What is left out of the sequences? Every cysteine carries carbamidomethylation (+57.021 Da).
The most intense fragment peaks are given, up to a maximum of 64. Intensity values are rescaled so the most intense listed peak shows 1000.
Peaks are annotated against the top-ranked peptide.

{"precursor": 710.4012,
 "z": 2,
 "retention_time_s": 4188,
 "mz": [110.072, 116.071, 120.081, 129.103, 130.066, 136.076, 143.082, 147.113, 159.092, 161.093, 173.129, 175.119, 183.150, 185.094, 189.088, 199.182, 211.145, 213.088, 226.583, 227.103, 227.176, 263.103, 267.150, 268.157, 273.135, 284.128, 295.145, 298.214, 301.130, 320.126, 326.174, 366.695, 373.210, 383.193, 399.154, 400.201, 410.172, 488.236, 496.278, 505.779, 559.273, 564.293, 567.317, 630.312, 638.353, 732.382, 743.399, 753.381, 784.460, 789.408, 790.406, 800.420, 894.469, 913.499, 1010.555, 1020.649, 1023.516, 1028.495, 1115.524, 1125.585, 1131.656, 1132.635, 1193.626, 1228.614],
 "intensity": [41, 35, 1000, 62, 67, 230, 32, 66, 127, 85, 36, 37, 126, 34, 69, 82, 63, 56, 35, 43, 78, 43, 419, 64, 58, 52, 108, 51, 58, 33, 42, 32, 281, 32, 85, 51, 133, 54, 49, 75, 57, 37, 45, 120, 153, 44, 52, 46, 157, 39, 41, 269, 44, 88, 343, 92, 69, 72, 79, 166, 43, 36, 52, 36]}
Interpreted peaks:
imm(F): 120.08
y1: 175.12
a2: 199.18
b2: 227.18
b3: 298.21
y8: 894.47
y9: 1023.52
y11: 1193.63
Possible sequences:
1. LLAVEDVFSITGR (tentative, 45%)
Observed mass: 1418.788 Da

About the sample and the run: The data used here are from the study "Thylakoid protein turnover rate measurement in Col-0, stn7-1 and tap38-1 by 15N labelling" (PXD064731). Organism(s): Arabidopsis thaliana. The sample: strain: Col-0; genotype: wild type; treatment: 15N metabolic labelling. Digest: trypsin. The instrument was Orbitrap Exploris 240, and the fragmentation method was HCD.